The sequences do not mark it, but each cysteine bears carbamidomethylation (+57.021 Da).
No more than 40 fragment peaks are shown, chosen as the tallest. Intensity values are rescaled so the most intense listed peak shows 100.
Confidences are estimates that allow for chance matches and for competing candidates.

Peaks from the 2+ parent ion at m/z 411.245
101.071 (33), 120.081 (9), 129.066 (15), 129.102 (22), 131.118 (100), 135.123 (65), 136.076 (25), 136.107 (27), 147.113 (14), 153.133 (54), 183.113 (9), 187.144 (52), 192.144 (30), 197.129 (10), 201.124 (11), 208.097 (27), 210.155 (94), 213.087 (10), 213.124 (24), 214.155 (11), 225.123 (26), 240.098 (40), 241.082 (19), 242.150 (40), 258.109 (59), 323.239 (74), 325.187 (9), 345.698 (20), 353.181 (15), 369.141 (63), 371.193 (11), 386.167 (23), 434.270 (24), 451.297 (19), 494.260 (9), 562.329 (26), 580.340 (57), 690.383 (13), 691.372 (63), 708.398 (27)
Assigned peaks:
ion	m/z
y1	153.13
y2	210.16
y3	323.24
y4	451.30
y5	580.34
y6	708.40
b2	242.15
b3	371.19
y1-18	135.12
y1-17	136.11
y2-18	192.14
y4-17	434.27
y5-18	562.33
y6-18	690.38
y6-17	691.37
y6-18^2+	345.70
b2-17	225.12
b3-18	353.18
a2	214.16
QE-18 internal	240.10
QE internal	258.11
QEQ internal	386.17
immonium Q	101.07
ID: LQEQLGK[Label:13C(6)]
Estimated probability: 99%
Share of listed intensity explained: 67%; Bonds covered: 6 of 6; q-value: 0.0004; Organism: Mus musculus; Measured neutral mass: 820.475 Da

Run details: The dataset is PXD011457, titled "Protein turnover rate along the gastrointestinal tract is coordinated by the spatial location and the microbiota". Sample organism: Mus musculus. The study measures protein turnover and expression of intestinal epithelial cell proteins in mice by in vivo stable isotope labelling over time. Five intestinal segments are compared, and germ-free mice are compared with conventionally raised mice. Conditions of this sample: treatment: germ-free. Enzymatic digestion was performed using trypsin. Fragmentation was carried out by HCD.